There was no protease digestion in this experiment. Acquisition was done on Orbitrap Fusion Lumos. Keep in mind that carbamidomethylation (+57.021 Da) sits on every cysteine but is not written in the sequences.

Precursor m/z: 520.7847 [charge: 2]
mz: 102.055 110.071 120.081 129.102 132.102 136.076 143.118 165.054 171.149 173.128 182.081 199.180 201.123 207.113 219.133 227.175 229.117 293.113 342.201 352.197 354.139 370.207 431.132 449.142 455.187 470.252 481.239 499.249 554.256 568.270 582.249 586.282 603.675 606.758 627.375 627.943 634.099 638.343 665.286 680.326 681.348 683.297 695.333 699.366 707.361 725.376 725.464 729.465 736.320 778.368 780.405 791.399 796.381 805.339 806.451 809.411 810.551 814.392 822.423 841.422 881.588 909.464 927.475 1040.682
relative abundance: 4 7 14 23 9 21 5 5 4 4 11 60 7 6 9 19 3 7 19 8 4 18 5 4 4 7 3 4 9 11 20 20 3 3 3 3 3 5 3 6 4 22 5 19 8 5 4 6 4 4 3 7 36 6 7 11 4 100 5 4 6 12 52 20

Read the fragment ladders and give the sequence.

The precursor ion (m/z 520.7847, charge 2+) has a neutral mass of 1039.555 Da.

Reading the y ions from the C-terminus, with water plus a proton (19.018) as the start:
y1 132.102: +113.084 = L/I
y3 370.207: +238.105 = a gap consistent with H + T
y4 499.249: +129.042 = E
y5 586.282: +87.033 = S
y6 699.366: +113.084 = L/I
y7 814.392: +115.026 = D
y8 927.475: +113.083 = L/I
Remainder from the last y ion to MH+: 113.09 = L/I

With a proton (1.007) as the starting point, the b ladder from the N-terminus reads:
b2 227.175: +226.168 = a mass that would fit L/I + L/I
b3 342.201: +115.026 = D
b ion 909.464: +567.263 = residues left unassigned
End of the b ladder to MH+ - H2O: 113.09 = L/I

So far the sequence reads LLDLSE{238.105}L, with masses in place of the unread parts. Each L may be isoleucine.

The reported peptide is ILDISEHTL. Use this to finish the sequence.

238.105 = HT (calculated 238.107)
Its calculated mass is 1039.555 Da, and the precursor gives 1039.555.

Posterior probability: 99%
Fragment assignments:
imm(E): 102.055
imm(H): 110.071
y1: 132.102
int. IS-CO: 173.128
a2: 199.180
int. IS: 201.123
b2: 227.175
int. LD: 229.117
b3: 342.201
y3-H2O: 352.197
int. SEH: 354.139
y3: 370.207
int. SEHT: 455.187
y4-H2O: 481.239
y4: 499.249
y5-H2O: 568.270
y5: 586.282
y6-H2O: 681.348
y6: 699.366
y7-H2O: 796.381
y7: 814.392
b8: 909.464
y8: 927.475